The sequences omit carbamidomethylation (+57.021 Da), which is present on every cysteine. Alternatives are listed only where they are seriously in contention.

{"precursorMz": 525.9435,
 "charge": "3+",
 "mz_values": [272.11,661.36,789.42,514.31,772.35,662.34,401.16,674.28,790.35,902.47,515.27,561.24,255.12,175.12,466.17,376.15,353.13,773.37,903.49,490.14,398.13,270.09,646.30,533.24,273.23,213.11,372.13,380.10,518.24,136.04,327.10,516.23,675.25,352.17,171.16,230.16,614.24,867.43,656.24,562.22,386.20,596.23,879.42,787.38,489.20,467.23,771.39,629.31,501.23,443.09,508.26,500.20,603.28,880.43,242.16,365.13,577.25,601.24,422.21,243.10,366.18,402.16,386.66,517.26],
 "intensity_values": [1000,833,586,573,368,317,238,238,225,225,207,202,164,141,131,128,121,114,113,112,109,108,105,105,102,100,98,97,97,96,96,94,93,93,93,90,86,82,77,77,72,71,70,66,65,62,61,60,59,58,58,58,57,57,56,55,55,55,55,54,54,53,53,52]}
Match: AGGPDYLLQFLEPR (confidence 0.99)
Molecular formula: C73H110N18O21; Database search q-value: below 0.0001; Protein's organism: Trichodesmium erythraeum; Measured neutral mass: 1574.809 Da; Order not shown by the fragments: A1-D5
Assigned peaks: imm Y (136.04), y1 (175.12), y2-NH3 or a4 (255.12), y2 (272.11), b5-H2O (380.10), b5 (398.13), y3 (401.16), y3 M+1 (402.16), y8++ (508.26), y4 (514.31), y4 M+1 (515.27), a6 (533.24), b6 (561.24), b6 M+1 (562.22), b7-H2O (656.24), y5 (661.36), y5 M+1 (662.34), b7 (674.28), b7 M+1 (675.25), y6-H2O (771.39), y6-NH3 (772.35), y6-NH3 M+1 (773.37), b8 (787.38), y6 (789.42), y6 M+1 (790.35), y7 (902.47), y7 M+1 (903.49)

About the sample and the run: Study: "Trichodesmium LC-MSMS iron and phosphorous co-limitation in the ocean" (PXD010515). Source organism: Trichodesmium erythraeum IMS101. Sample details: strain: IMS101. The protease used was trypsin. The spectra were recorded on Orbitrap Fusion. Low-resolution MS/MS; allow 0.5 m/z on fragment masses.